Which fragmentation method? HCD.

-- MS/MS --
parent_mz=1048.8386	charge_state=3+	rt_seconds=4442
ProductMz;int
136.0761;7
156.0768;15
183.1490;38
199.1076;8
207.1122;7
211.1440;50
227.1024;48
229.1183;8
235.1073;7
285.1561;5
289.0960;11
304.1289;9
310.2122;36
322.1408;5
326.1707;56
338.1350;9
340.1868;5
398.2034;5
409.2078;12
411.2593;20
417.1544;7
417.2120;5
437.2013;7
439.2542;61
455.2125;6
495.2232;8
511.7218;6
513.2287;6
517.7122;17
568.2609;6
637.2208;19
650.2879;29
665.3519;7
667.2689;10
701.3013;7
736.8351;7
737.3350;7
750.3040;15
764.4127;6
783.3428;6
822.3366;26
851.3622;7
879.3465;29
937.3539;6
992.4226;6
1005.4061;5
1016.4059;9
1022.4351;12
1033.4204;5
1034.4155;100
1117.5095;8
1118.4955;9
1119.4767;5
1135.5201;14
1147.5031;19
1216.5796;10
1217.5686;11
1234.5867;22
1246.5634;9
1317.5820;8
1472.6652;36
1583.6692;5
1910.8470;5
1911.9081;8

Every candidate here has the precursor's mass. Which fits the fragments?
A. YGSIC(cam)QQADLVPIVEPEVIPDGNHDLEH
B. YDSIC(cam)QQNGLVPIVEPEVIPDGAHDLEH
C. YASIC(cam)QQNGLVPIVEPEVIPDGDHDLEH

The peptide is YASIC(cam)QQNGLVPIVEPEVIPDGDHDLEH (C).

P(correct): 0.99
Fragment assignments: imm(Y) (136.0761), y1 (156.0768), internal-PI-CO (183.1490), internal-EP-CO (199.1076), a2 (207.1122), internal-PI (211.1440), internal-EP (227.1024), internal-VE (229.1183), b2 (235.1073), internal-NGL (285.1561), internal-C(cam)Q (289.0960), b3-H2O (304.1289), internal-LVP (310.2122), b3 (322.1408), internal-VEP (326.1707), y3 (398.2034), internal-C(cam)QQ (417.1544), b4-H2O (417.2120), internal-PIVE (439.2542), internal-VEPE (455.2125), y4-H2O (495.2232), y4 (513.2287), y9^2 (517.7122), internal-PDGDHD (637.2208), y5 (650.2879), internal-PIVEPE (665.3519), y13^2 (736.8351), y13^2 isotope (737.3350), y7 (822.3366), b7 (851.3622), b9-NH3 (1005.4061), y9-H2O (1016.4059), b9 (1022.4351), y9 (1034.4155), b10-H2O (1117.5095), b10-NH3 (1118.4955), b10 (1135.5201), y10 (1147.5031), b11-H2O (1216.5796), b11-NH3 (1217.5686), b11 (1234.5867), y11 (1246.5634), y13 (1472.6652)